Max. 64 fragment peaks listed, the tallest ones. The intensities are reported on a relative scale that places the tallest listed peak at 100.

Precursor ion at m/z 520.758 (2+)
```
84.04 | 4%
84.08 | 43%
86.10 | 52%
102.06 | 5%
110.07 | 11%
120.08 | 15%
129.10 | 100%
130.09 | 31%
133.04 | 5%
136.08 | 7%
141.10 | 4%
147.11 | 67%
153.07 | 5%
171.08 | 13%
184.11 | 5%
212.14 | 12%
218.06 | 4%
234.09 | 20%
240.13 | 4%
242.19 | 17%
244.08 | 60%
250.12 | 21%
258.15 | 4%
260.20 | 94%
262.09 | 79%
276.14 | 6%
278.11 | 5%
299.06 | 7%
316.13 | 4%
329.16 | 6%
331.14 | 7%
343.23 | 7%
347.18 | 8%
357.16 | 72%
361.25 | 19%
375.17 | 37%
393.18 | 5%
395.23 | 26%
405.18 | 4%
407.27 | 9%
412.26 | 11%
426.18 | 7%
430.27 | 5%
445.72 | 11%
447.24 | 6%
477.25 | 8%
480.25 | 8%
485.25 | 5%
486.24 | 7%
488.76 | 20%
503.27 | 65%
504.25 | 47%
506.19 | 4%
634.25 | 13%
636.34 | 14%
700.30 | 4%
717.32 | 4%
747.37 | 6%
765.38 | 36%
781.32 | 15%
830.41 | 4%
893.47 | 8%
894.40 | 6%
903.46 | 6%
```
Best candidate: M[+15.9949]KENDFIK
How sure: 0.99
Close rivals: none found
Chemical formula: C45H73N11O15S
Monoisotopic mass: 1039.5008 Da
Share of listed intensity explained: 49%
Neutral mass: 1039.501 Da
Stretches of unproven order: N4-D5
What each peak is: 84.04: imm(E-H2O); 84.08: imm(K-NH3); 86.10: imm(L/I); 102.06: imm(E); 120.08: imm(F); 129.10: y1-H2O; 130.09: y1-NH3; 147.11: y1; 212.14: b2-CH4SO; 242.19: y2-H2O; 260.20: y2; 276.14: b2; 405.18: b3; 407.27: y3; 447.24: y7 2+; 488.76: parent-CH4SO 2+; 506.19: int. ENDF; 634.25: b5; 636.34: y5; 717.32: b6-CH4SO; 747.37: y6-H2O; 765.38: y6; 781.32: b6; 830.41: b7-CH4SO; 893.47: y7; 894.40: b7

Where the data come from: Sample: Borreliella burgdorferi. The sample: run type: fraction series; strain: B31-5A4; extract: total proteome, high pH reversed-phase fractionation; fraction: fraction 10.